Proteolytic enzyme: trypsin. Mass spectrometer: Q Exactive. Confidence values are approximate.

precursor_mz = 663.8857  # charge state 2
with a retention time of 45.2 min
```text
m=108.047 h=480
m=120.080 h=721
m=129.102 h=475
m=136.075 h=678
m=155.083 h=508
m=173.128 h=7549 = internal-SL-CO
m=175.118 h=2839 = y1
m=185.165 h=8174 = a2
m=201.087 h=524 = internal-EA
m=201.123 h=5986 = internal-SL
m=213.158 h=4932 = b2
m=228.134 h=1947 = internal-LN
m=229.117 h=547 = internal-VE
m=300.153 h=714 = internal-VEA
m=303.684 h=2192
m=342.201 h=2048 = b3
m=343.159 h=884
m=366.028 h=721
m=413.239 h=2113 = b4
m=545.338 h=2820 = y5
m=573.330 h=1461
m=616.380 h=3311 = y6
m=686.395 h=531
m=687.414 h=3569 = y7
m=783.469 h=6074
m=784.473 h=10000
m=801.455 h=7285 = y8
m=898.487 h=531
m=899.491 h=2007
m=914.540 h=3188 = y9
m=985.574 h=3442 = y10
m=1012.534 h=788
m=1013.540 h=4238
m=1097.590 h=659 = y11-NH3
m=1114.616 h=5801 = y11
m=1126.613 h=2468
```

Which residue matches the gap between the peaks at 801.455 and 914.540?
The residue matching the gap of 113.085 is leucine or isoleucine (L/I), residue mass 113.084.

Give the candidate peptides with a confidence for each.
  IVEALNAAGSLLR: 0.90

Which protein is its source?
Isoleucine--tRNA ligase (ileS, A0A2S8J180, Burkholderia cepacia), residues 396 to 408.

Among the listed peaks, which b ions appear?
b2, b3 and b4.